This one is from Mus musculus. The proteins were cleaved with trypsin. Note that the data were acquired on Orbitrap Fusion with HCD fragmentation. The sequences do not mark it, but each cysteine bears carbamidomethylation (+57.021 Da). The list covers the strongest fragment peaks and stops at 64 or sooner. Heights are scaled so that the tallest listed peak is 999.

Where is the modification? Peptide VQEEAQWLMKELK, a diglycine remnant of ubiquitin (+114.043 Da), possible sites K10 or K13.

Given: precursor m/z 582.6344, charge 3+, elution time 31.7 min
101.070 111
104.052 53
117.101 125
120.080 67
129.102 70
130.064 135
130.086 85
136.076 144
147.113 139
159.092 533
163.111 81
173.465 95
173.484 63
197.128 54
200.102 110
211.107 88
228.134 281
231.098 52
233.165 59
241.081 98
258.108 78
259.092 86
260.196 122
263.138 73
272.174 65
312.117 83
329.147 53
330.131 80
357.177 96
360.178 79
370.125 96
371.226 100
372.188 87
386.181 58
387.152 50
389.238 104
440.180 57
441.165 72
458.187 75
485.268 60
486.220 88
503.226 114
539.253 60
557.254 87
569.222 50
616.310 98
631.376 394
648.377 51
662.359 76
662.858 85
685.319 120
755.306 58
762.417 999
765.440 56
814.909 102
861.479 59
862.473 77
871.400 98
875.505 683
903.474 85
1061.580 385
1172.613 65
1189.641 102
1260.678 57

It is K10, and not K13, that fits y1 at 147.113, y2 at 260.196 and y3 at 389.238. Site assignment: K10 (VQEEAQWLMK(+114.04)ELK).

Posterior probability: 99%
Fragment annotation: 762.417 = y5 | 875.505 = y6 | 159.092 = immonium W | 631.376 = y4 | 1061.580 = y7 | 228.134 = b2 | 147.113 = y1 | 260.196 = y2 | 685.319 = b6 | 503.226 = internal MK(+114.04)E | 101.070 = immonium Q | 200.102 = internal AQ | 389.238 = y3 | 1189.641 = y8 | 814.909 = y12-H2O²⁺ | 371.226 = y3-H2O | 241.081 = internal EE-H2O | 871.400 = b7 | 616.310 = internal LMK(+114.04)E | 357.177 = b3 | 486.220 = b4 | 211.107 = b2-NH3 | 557.254 = b5 | 372.188 = internal K(+114.04)E | 259.092 = internal EE | 130.086 = y1-NH3 | 312.117 = internal EEA-H2O | 330.131 = internal EEA | 258.108 = internal QE | 458.187 = internal QEEA | 129.102 = y1-H2O | 1172.613 = y8-NH3 | 386.181 = internal AQW | 1260.678 = y9 | 329.147 = internal EAQ | 104.052 = immonium M | 231.098 = internal EE-CO | 387.152 = internal QEE